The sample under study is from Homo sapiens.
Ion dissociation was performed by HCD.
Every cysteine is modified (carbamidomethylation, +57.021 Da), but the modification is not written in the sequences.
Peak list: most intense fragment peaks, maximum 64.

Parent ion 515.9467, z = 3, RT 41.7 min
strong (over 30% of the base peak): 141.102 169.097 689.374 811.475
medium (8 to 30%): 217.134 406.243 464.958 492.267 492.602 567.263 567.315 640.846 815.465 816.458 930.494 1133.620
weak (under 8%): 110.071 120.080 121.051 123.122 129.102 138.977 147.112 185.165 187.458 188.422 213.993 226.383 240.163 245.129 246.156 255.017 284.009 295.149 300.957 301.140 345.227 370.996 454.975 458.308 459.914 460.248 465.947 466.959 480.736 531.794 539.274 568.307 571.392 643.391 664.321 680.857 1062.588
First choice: APPFAGGHPAQLGLGR, 0.90
PTMs: none; Elemental formula: C70H108N22O18; Error: -1.9 ppm; Bonds covered: 8 of 15
Peak assignments:
110.071  imm(H)
120.080  imm(F)
141.102  a(2)
169.097  b(2)
217.134  int PF-CO
245.129  int PF
345.227  y(3)
406.243  y(8)++
492.267  y(15)+++
492.602  y(15)+++ isotope
531.794  y(11)++
567.315  y(12)++
640.846  y(13)++
643.391  y(6)
680.857  y(14)-NH3++
689.374  y(14)++
811.475  y(8)
1062.588  y(11)
1133.620  y(12)